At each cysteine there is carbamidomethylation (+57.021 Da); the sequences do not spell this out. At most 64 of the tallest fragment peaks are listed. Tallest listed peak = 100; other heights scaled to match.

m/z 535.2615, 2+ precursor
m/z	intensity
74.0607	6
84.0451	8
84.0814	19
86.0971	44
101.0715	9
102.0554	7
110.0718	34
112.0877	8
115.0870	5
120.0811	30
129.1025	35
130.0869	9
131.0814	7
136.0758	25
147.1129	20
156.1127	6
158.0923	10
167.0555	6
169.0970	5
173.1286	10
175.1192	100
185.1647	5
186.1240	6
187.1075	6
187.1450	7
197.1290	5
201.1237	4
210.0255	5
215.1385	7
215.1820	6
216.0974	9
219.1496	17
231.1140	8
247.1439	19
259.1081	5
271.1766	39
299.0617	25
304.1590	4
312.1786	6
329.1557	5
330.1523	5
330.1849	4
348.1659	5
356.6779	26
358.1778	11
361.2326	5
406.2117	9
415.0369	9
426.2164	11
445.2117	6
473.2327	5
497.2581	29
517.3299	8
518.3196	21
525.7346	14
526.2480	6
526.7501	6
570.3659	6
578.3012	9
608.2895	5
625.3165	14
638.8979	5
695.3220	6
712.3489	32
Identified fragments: 175.1192 -> y_1, 110.0718 -> immonium H, 712.3489 -> y_6, 120.0811 -> immonium F, 497.2581 -> y_4, 356.6779 -> y_6 2+, 247.1439 -> int(FV), 219.1496 -> int(FV-CO), 625.3165 -> y_5, 426.2164 -> y_3, 358.1778 -> b_3, 158.0923 -> y_1-NH3, 101.0715 -> immonium Q, 216.0974 -> int(SQ), 406.2117 -> y_7 2+, 112.0877 -> immonium R-NH3, 84.0451 -> a_1, 231.1140 -> a_2, 526.7501 -> parent-NH3 2+, 695.3220 -> y_6-NH3, 312.1786 -> y_2, 445.2117 -> b_4, 187.1075 -> int(VS), 259.1081 -> b_2, 608.2895 -> y_5-NH3, 348.1659 -> y_6-NH3 2+, 169.0970 -> int(VS-H2O), 330.1849 -> a_3
Rank 1: [-17.0265]-QFVSQANHR
Match probability: 0.99
Calculated mass: 1068.5101 Da | Mass error: -1.5 ppm | Intensity explained: 52% | Species: Ectocarpus siliculosus | Observed mass: 1068.508 Da

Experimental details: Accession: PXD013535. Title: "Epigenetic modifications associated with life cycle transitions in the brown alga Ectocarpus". The sample analysed here came from Ectocarpus siliculosus. The study surveys histone post-translational modifications in the brown alga Ectocarpus by mass spectrometry of gel-purified histones. It combines this census with ChIP-seq and RNA-seq of sporophyte and gametophyte generations to relate histone marks to generation-biased gene expression. The deposited runs are identification runs. The peptides come from proteins digested with trypsin. MS2 spectra: HCD, acquired on Q Exactive HF-X.